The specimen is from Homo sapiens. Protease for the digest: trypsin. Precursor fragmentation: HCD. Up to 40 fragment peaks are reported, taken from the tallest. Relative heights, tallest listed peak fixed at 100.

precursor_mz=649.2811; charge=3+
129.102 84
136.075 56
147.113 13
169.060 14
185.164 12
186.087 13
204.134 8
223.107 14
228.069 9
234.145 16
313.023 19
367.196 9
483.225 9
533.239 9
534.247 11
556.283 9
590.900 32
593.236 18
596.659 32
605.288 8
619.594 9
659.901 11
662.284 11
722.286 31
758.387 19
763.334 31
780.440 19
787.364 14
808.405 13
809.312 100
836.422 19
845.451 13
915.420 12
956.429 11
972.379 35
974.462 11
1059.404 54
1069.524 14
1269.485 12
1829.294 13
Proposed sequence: GQM[Oxidation]KPSIESYSEDDESK
Conf.: secure
Close rivals: none
Elemental formula: C79H124N20O35S
Error: -2.3 ppm
Protein match: Adenomatous polyposis coli protein (APC, P25054)
Location: 977-993
Organism: Homo sapiens
Neutral mass: 1944.821 Da
Annotated peaks: 147.113 y_1; 234.145 y_2; 593.236 y_5; 722.286 y_6; 809.312 y_7; 972.379 y_8; 1059.404 y_9; 186.087 b_2; 758.387 b_7; 974.462 b_9; 129.102 y_1-H2O; 169.060 b_2-NH3; 136.075 Y immonium